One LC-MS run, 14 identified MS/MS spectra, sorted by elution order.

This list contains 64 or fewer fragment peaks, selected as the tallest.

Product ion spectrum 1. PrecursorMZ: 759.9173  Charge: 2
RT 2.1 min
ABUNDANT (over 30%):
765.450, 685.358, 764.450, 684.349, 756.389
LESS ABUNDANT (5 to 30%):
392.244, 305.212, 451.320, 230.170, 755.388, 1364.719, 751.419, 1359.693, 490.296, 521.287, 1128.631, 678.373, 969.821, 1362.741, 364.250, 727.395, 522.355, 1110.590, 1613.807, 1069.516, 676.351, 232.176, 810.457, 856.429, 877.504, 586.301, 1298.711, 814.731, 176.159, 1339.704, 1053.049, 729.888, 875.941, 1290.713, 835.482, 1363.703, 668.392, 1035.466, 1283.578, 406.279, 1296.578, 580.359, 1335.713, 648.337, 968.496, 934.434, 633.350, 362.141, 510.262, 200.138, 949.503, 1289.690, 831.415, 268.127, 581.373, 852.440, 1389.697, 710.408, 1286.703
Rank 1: (tmtpro)-SEYAPSEK(tmtpro), 0.99
Theoretical neutral mass: 1517.8223 Da; Source protein: Phytanoyl-CoA dioxygenase, peroxisomal (PHYH, O14832); Position in protein: 109-116; Protein's organism: Homo sapiens; Stretches of unproven order: none
Peaks accounted for: y4 at 764.450, b3 at 684.349, b1 at 392.244, cleaved tag at 305.212, y1 at 451.320, b4 at 755.388, b2 at 521.287, a1 at 364.250, a4 at 727.395, y5 at 835.482, y2 at 580.359, b5 at 852.440

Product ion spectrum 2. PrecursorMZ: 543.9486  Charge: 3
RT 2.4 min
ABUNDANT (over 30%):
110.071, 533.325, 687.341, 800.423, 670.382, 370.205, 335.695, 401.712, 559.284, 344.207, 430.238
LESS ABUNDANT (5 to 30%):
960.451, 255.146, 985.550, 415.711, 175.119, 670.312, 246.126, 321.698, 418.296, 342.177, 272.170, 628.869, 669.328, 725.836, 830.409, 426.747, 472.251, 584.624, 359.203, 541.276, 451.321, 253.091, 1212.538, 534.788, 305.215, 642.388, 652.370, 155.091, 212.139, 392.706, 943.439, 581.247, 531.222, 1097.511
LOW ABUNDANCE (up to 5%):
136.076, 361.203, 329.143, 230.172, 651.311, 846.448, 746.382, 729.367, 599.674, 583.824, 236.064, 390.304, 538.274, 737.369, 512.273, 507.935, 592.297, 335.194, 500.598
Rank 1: (tmtpro)-LDHC(cam)LQEASPR, 0.99
Theoretical neutral mass: 1628.8265 Da; Source protein: GH3 domain-containing protein (GHDC, Q8N2G8); Position in protein: 459-469; Protein's organism: Homo sapiens; Stretches of unproven order: none
Peaks accounted for: H immonium at 110.071, b2 at 533.325, y6 at 687.341, y7 at 800.423, b3 at 670.382, b3^2+ at 335.695, y5 at 559.284, y4 at 430.238, y8 at 960.451, y2-17 at 255.146, b4^2+ at 415.711, y1 at 175.119, y6-17 at 670.312, b1 at 418.296, y3-17 at 342.177, y2 at 272.170, y6-18 at 669.328, b4 at 830.409, b5^2+ at 472.251, y3 at 359.203, y5-18 at 541.276, internal-DH at 253.091, y10 at 1212.538, cleaved tag at 305.215, a3 at 642.388, b3-18 at 652.370, y8-17 at 943.439, internal-C(cam)LQE at 531.222, y9 at 1097.511, internal-QEA at 329.143, a1 at 390.304, precursor-17^3+ at 538.274

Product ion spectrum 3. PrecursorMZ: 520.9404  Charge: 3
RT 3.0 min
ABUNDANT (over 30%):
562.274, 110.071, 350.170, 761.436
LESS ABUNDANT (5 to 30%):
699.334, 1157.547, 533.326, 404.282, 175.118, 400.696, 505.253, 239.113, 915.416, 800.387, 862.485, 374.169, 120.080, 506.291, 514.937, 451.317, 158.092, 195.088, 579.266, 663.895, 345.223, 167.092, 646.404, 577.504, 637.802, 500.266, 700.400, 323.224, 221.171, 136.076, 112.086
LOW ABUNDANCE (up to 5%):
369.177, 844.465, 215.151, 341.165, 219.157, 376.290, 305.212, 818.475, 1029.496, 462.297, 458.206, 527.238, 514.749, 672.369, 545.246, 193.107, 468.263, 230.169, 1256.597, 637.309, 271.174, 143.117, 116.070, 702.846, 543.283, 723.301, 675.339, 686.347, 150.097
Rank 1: (tmtpro)-VELDTHGC(cam)GLR, 0.99
Theoretical neutral mass: 1559.8051 Da; Source protein: Vacuolar protein sorting-associated protein 11 homolog (VPS11, Q9H270); Position in protein: 224-234; Protein's organism: Homo sapiens; Stretches of unproven order: none
Peaks accounted for: y5 at 562.274, H immonium at 110.071, y6^2+ at 350.170, b4 at 761.436, y6 at 699.334, y10 at 1157.547, b2 at 533.326, b1 at 404.282, y1 at 175.118, y7^2+ at 400.696, y4 at 505.253, internal-TH at 239.113, y8 at 915.416, y7 at 800.387, b5 at 862.485, precursor-18^3+ at 514.937, y1-17 at 158.092, internal-HG at 195.088, y10^2+ at 579.266, y3 at 345.223, internal-HG-28 at 167.092, b3 at 646.404, b6^2+ at 500.266, R-17 immonium at 112.086, b5-18 at 844.465, a1 at 376.290, cleaved tag at 305.212, y8^2+ at 458.206, y9^2+ at 514.749, y5-17 at 545.246, b9^2+ at 637.309, y2-17 at 271.174

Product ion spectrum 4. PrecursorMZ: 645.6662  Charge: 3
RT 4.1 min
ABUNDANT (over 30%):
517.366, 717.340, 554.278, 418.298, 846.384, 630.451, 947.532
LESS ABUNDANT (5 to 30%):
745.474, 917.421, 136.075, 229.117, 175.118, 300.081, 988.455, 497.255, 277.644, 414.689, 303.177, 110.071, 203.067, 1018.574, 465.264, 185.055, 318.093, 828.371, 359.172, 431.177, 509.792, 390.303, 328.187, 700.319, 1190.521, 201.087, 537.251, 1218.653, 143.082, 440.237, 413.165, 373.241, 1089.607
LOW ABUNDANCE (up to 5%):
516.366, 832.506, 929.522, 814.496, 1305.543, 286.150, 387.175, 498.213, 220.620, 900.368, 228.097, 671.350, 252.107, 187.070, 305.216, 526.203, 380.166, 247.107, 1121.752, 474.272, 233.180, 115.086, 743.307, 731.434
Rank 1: (tmtpro)-IVLDSDAAEYGGHQR, 0.99
Theoretical neutral mass: 1933.9818 Da; Source protein: 1,4-alpha-glucan-branching enzyme (GBE1, Q04446); Position in protein: 648-662; Protein's organism: Homo sapiens; Stretches of unproven order: none
Peaks accounted for: b2 at 517.366, y6 at 717.340, y5 at 554.278, b1 at 418.298, y7 at 846.384, b3 at 630.451, b6 at 947.532, b4 at 745.474, y8 at 917.421, Y immonium at 136.075, internal-LD at 229.117, y1 at 175.118, internal-DSD-18 at 300.081, y9 at 988.455, y4 at 497.255, y5^2+ at 277.644, y7-18^2+ at 414.689, y2 at 303.177, H immonium at 110.071, internal-DS at 203.067, b7 at 1018.574, internal-DS-18 at 185.055, internal-DSD at 318.093, y7-18 at 828.371, y6^2+ at 359.172, internal-LDSD at 431.177, a1 at 390.303, internal-VLD at 328.187, y6-17 at 700.319, y11 at 1190.521, internal-AE at 201.087, y5-17 at 537.251, b9 at 1218.653, internal-AA at 143.082, y3 at 440.237, b8 at 1089.607, b5 at 832.506, b6-18 at 929.522, b5-18 at 814.496, y12 at 1305.543, y2-17 at 286.150, y3^2+ at 220.620, internal-GGH at 252.107, internal-DA at 187.070, cleaved tag at 305.216, internal-GGHQ at 380.166, internal-AA-28 at 115.086

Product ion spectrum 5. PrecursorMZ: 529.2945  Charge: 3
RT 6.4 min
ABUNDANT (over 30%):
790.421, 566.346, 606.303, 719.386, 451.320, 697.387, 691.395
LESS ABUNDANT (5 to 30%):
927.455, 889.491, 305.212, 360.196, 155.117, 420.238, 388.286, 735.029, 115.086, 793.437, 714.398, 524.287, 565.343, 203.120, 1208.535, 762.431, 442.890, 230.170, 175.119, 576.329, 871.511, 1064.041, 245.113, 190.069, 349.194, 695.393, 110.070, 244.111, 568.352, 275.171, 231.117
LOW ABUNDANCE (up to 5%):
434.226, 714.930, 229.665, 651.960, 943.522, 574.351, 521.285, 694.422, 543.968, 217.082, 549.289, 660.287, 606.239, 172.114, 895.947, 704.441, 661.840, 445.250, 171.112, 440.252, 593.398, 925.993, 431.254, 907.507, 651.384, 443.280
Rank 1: (tmtpro)-DEGLAVMDK(tmtpro), 0.99
Theoretical neutral mass: 1584.8678 Da; Source protein: Aspartyl/asparaginyl beta-hydroxylase (ASPH, Q12797); Position in protein: 599-607; Protein's organism: Homo sapiens; Stretches of unproven order: none
Peaks accounted for: b5 at 790.421, y2 at 566.346, b3 at 606.303, b4 at 719.386, y1 at 451.320, y3 at 697.387, a4 at 691.395, b6 at 889.491, cleaved tag at 305.212, b1 at 420.238, precursor^2+ at 793.437, internal-VM-28 at 203.120, a5 at 762.431, y3^2+ at 349.194, internal-VM at 231.117, a2 at 521.285, b2 at 549.289, internal-GL at 171.112

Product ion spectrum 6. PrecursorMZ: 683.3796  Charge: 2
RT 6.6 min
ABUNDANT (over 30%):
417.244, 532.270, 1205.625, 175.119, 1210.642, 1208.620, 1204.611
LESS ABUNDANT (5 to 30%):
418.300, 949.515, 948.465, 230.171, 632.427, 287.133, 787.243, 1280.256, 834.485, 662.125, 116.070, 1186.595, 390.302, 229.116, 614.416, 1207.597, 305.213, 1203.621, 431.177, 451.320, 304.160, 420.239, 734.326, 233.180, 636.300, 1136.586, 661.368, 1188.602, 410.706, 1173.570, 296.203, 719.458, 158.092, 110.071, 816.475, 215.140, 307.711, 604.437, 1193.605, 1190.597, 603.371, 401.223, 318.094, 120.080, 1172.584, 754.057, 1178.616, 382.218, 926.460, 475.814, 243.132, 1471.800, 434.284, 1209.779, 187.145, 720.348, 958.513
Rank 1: (tmtpro)-LESLSDLER, 0.98
Theoretical neutral mass: 1364.7472 Da; Source protein: Lysine-specific demethylase 5B (KDM5B, Q9UGL1); Position in protein: 1122-1130; Protein's organism: Homo sapiens; Stretches of unproven order: E2-S5
Peaks accounted for: y3 at 417.244, y4 at 532.270, y1 at 175.119, b1 at 418.300, b6 at 949.515, y8 at 948.465, y2-17 at 287.133, b5 at 834.485, a1 at 390.302, cleaved tag at 305.213, y2 at 304.160, y1-17 at 158.092, b5-18 at 816.475

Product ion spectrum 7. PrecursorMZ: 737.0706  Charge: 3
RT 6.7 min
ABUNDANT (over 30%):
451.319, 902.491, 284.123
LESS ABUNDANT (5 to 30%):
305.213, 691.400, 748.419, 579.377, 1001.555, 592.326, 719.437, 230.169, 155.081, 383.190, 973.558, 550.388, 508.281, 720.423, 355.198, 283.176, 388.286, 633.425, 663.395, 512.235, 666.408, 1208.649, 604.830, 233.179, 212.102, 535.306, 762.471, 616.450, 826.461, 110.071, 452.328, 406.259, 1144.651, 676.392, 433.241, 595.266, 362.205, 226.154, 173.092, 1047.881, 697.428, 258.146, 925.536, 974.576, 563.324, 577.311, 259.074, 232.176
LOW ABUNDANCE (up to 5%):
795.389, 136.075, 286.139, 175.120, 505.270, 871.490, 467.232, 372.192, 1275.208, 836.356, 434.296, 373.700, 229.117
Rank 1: (tmtpro)-TEGVGPGVPGEVEM(ox)VK(tmtpro), 0.99
Theoretical neutral mass: 2208.1957 Da; Source protein: Mitogen-activated protein kinase 3 (MAPK3, P27361); Position in protein: 17-32; Protein's organism: Homo sapiens; Stretches of unproven order: P6-G7, P9-E11
Peaks accounted for: y1 at 451.319, b7 at 902.491, internal-PGE at 284.123, cleaved tag at 305.213, b4 at 691.400, b5 at 748.419, b8 at 1001.555, b3 at 592.326, internal-GP at 155.081, internal-VPGE at 383.190, a8 at 973.558, y2 at 550.388, a5 at 720.423, y3-64 at 633.425, a4 at 663.395, internal-PGEVE at 512.235, y8 at 1208.649, y8^2+ at 604.830, internal-GPG at 212.102, b2 at 535.306, y4-64 at 762.471, y4 at 826.461, b1 at 406.259, y8-64 at 1144.651, y3 at 697.428, y5 at 925.536, internal-EGV at 286.139, y1-17 at 434.296, internal-EV at 229.117

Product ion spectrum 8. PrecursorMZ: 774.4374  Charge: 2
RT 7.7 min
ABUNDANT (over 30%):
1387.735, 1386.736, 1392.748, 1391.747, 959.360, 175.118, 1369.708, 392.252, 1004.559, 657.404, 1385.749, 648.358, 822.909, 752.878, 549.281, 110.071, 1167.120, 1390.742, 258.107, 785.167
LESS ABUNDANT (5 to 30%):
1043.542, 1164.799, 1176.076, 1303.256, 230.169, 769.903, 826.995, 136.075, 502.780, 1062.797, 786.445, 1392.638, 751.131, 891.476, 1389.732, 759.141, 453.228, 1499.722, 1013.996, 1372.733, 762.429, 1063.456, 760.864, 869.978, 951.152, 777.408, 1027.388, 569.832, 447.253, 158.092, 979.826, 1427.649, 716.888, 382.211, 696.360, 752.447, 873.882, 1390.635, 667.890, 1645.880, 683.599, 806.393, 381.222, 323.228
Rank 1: (tmtpro)-SIQEELQQLR, 0.99
Theoretical neutral mass: 1546.8640 Da; Source protein: Plectin (PLEC, Q15149); Position in protein: 1554-1563; Protein's organism: Homo sapiens; Stretches of unproven order: Q3-E4, Q7-L9
Peaks accounted for: y1 at 175.118, b1 at 392.252, b6 at 1004.559, y5 at 657.404, y8 at 1043.542, y6 at 786.445, b5 at 891.476, b4 at 762.429, y1-17 at 158.092

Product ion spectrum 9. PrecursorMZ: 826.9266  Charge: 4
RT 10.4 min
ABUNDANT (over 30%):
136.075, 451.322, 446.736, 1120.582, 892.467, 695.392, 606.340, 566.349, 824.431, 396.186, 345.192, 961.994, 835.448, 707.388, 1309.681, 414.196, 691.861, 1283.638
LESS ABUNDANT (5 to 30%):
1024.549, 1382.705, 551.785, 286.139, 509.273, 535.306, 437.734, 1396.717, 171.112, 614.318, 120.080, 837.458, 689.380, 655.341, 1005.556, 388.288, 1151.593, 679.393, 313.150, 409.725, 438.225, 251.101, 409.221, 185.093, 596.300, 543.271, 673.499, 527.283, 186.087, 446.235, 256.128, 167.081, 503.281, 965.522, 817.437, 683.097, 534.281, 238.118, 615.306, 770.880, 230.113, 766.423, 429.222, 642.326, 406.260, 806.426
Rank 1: (tmtpro)-TEATQGLDYVPSAGTISPTSSLEEDK(tmtpro), 0.99
Theoretical neutral mass: 3303.6855 Da; Source protein: Microtubule-associated protein 1A (MAP1A, P78559); Position in protein: 880-905; Protein's organism: Homo sapiens; Stretches of unproven order: P11-I16, P18-S20, S21-L22
Peaks accounted for: Y immonium at 136.075, y1 at 451.322, b8 at 1120.582, b6 at 892.467, y3 at 695.392, b3 at 606.340, y2 at 566.349, y4 at 824.431, y16^2+ at 961.994, b5 at 835.448, b4 at 707.388, y9 at 1309.681, internal-QGLD at 414.196, b9 at 1283.638, y6 at 1024.549, b10 at 1382.705, internal-GLD at 286.139, b2 at 535.306, y10 at 1396.717, internal-GL at 171.112, b4-18 at 689.380, y9^2+ at 655.341, b7 at 1005.556, a4 at 679.393, internal-PSAG at 313.150, internal-PS at 185.093, internal-PSAGTI at 527.283, internal-QG at 186.087, internal-PSA at 256.128, internal-PS-18 at 167.081, b5-18 at 817.437, internal-PSA-18 at 238.118, internal-TQ at 230.113, b1 at 406.260, y4-18 at 806.426

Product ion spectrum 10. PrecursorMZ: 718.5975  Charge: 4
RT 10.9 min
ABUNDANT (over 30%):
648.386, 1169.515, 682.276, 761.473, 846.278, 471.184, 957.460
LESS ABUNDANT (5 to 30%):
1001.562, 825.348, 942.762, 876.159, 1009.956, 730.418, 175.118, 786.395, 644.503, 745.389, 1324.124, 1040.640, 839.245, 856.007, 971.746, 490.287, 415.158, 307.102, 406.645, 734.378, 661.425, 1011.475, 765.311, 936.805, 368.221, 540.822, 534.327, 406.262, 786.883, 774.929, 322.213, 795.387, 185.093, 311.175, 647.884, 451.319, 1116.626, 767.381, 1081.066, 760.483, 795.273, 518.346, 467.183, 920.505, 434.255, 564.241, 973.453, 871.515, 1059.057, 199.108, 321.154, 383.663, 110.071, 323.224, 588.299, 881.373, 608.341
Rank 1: (tmtpro)-TLEIPGNSDPNM(ox)IPDGDFNSYVR, 0.90
Theoretical neutral mass: 2870.3717 Da; Stretches of unproven order: L2-E3, P5-S8, D9-I13, P14-D15, G16-V22
Peaks accounted for: b3 at 648.386, y10 at 1169.515, b4 at 761.473, internal-PGNSD at 471.184, y8 at 957.460, y1 at 175.118, b1 at 406.262, b8 at 1116.626, y6-18 at 767.381

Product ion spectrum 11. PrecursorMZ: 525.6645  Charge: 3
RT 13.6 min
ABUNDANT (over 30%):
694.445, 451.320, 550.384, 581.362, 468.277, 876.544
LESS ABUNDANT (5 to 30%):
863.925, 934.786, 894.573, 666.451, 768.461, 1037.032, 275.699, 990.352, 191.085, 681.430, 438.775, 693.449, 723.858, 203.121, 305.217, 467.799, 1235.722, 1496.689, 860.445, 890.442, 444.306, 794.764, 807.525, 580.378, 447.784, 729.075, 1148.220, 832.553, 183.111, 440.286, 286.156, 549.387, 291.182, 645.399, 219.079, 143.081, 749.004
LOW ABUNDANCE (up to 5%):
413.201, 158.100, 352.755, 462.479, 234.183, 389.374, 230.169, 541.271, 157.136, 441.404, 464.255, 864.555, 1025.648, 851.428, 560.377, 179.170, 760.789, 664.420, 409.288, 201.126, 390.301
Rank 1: (tmtpro)-YLLLSMVK(tmtpro), 0.99
Theoretical neutral mass: 1573.9763 Da; Source protein: Neurofibromin (NF1, P21359); Position in protein: 491-498; Protein's organism: Homo sapiens; Stretches of unproven order: none
Peaks accounted for: b3 at 694.445, y1 at 451.320, y2 at 550.384, b2 at 581.362, b1 at 468.277, b5-18 at 876.544, a3 at 666.451, y4 at 768.461, y2^2+ at 275.699, internal-SM-28 at 191.085, y3 at 681.430, cleaved tag at 305.217, b4 at 807.525, a1 at 440.286, internal-SM at 219.079

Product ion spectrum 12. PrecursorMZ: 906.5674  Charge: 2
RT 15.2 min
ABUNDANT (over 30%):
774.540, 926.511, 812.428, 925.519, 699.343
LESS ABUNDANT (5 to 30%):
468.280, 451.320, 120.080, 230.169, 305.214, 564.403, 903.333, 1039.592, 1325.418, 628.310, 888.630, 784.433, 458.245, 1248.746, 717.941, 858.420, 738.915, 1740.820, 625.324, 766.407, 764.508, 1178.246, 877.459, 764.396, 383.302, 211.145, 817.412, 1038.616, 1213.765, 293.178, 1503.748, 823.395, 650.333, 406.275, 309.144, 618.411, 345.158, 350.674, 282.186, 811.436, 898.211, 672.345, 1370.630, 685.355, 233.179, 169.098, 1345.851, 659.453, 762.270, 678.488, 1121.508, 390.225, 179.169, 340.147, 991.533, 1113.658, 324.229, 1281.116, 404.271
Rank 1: (tmtpro)-YC(cam)ALLLPLLK(tmtpro), 0.99
Theoretical neutral mass: 1811.1240 Da; Source protein: Translation initiation factor eIF2B subunit epsilon (EIF2B5, Q13144); Position in protein: 617-626; Protein's organism: Homo sapiens; Stretches of unproven order: P7-L8
Peaks accounted for: y4 at 774.540, b4 at 812.428, b5 at 925.519, b3 at 699.343, b1 at 468.280, y1 at 451.320, cleaved tag at 305.214, y2 at 564.403, b2 at 628.310, a4 at 784.433, internal-C(cam)ALL at 458.245, b8 at 1248.746, b6 at 1038.616, internal-C(cam)AL at 345.158, internal-LLP at 324.229

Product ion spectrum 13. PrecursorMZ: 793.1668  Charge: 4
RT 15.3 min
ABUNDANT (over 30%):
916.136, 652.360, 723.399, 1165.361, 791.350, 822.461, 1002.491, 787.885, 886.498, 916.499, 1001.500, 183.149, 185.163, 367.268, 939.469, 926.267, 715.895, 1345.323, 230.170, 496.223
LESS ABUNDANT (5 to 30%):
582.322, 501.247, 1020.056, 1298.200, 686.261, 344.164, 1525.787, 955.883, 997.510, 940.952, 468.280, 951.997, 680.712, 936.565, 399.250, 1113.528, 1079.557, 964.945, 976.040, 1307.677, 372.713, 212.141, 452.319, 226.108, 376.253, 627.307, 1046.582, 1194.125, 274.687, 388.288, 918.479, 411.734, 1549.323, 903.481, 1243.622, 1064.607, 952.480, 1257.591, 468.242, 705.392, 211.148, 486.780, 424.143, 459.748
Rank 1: (tmtpro)-EFAAVLQDEPLQPLALEPLTEEEQR, 0.90
Theoretical neutral mass: 3168.6515 Da; Source protein: GRB10-interacting GYF protein 1 (GIGYF1, O75420); Position in protein: 64-88; Protein's organism: Homo sapiens; Stretches of unproven order: E1-A3, L6-E9, P10-A15, L16-E17, P18-L19, T20-R25
Peaks accounted for: b3 at 652.360, b4 at 723.399, y6 at 791.350, b5 at 822.461, y8^2+ at 501.247, b9 at 1307.677, b7-17 at 1046.582, y10 at 1243.622, internal-EPLQ at 468.242, b4-18 at 705.392

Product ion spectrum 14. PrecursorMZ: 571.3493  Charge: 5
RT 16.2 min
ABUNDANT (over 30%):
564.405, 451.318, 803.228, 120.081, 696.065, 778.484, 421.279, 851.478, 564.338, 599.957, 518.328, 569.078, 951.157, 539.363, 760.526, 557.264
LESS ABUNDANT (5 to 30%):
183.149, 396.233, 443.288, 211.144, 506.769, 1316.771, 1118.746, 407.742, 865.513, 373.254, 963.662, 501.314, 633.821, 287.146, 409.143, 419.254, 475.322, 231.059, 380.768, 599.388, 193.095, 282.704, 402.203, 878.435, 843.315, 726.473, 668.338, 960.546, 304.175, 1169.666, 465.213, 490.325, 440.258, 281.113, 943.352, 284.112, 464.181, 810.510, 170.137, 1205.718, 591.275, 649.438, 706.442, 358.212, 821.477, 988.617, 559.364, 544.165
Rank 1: (tmtpro)-NVLNSQNLQPPIIPLFPVIK(tmtpro), 0.90
Theoretical neutral mass: 2851.7185 Da; Source protein: Rap guanine nucleotide exchange factor 2 (RAPGEF2, Q9Y4G8); Position in protein: 855-874; Protein's organism: Homo sapiens; Stretches of unproven order: L3-Q6, N7-I13, P14-F16, P17-V18
Peaks accounted for: y2 at 564.405, y1 at 451.318, F immonium at 120.081, internal-PPII at 421.279, b2 at 518.328, y4 at 760.526, b1 at 419.254, y4^2+ at 380.768, y2^2+ at 282.704, b6 at 960.546, b8-18 at 1169.666, a2 at 490.325, internal-PLF at 358.212, y7^2+ at 559.364

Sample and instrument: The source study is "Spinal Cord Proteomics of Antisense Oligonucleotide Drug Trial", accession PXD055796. Organism of origin: Homo sapiens. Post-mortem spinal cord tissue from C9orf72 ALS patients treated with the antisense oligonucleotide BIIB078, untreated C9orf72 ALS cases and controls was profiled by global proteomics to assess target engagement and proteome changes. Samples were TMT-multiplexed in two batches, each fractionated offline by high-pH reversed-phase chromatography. Recorded for this sample: run type: fraction series; material: spinal cord tissue; extract: high-pH reversed-phase peptide fraction; fraction: 60. Enzyme: trypsin. The spectra come from Orbitrap Astral, and fragmentation was by HCD.